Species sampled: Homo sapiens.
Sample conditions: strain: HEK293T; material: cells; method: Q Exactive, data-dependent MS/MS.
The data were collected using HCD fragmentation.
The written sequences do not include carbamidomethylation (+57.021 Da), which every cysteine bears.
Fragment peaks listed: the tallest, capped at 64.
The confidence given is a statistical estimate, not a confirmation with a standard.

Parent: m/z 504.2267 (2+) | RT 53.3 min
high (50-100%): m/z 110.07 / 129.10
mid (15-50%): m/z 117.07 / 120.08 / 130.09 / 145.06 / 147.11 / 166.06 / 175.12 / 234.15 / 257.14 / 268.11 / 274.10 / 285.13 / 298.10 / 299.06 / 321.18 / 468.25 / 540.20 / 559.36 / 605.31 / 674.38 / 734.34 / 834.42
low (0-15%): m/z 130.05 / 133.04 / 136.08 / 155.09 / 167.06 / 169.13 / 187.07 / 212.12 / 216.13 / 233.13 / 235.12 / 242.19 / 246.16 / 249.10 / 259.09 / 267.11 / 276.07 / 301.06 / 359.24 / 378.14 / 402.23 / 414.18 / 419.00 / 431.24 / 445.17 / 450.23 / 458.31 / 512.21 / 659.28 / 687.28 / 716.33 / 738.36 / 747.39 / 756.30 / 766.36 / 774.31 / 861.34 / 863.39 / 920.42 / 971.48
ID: SGEEHFSSK
Match confidence: confident, 99%
Mods: none | Precursor error: +3.2 ppm | Explained intensity: 63% | From protein: DCN1-like protein 5 (DCUN1D5, Q9BTE7) | Location: 41-49 | Taxon: Homo sapiens | Precursor neutral mass: 1006.439 Da
Marked peaks: 110.07 is immonium H | 117.07 is a2 | 120.08 is immonium F | 129.10 is y1-H2O | 130.09 is y1-NH3 | 145.06 is b2 | 147.11 is y1 | 187.07 is int(GE) | 216.13 is y2-H2O | 234.15 is y2 | 249.10 is int(EH-H2O) | 257.14 is int(HF-CO) | 259.09 is int(EE) | 267.11 is int(EH) | 274.10 is b3 | 285.13 is int(HF) | 321.18 is y3 | 414.18 is int(EHF) | 450.23 is y4-H2O | 468.25 is y4 | 512.21 is a5 | 540.20 is b5 | 605.31 is y5 | 659.28 is a6 | 687.28 is b6 | 716.33 is y6-H2O | 734.34 is y6 | 756.30 is b7-H2O | 774.31 is b7 | 861.34 is b8 | 863.39 is y7 | 920.42 is y8